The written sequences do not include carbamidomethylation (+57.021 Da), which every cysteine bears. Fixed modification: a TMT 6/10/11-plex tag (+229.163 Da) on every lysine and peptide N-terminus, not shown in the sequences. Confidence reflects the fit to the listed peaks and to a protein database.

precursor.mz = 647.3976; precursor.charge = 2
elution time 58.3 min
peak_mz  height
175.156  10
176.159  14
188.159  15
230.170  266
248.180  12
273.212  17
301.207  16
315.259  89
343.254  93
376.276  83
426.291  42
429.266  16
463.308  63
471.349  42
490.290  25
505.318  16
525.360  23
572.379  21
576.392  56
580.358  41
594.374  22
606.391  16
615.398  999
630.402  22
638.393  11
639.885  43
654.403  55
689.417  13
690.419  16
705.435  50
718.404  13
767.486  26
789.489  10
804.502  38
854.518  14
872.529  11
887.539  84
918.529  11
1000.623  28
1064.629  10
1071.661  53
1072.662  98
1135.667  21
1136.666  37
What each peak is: 376.28 is y1 +K | 463.31 is y2 +S | 576.39 is y3 +L | 705.44 is y4 +E | 804.50 is y5 +V | 343.25 is b1 +L | 490.29 is b2 +M(ox) | 718.40 is b4 +VE | 887.54 is y6-CH4SO | 426.29 is b2-CH4SO | 525.36 is b3-CH4SO | 654.40 is b4-CH4SO | 767.49 is b5-CH4SO | 854.52 is b6-CH4SO | 315.26 is a1 | 615.40 is precursor-CH4SO++ | 638.39 is precursor-H2O++ | 230.17 is cleaved tag
Match: LM(ox)VELSK (prob. 0.95)
Modified residues: oxidation on M2 | Chemical formula: C52[13C]8H106N10[15N]2O16S | Error: +2.1 ppm | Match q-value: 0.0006 | Measured neutral mass: 1292.781 Da | Residues whose order the peaks leave open: none

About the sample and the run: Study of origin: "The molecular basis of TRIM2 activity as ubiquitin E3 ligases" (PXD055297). The study covers Homo sapiens and Mus musculus. For digestion, trypsin was used. Precursors were fragmented using HCD.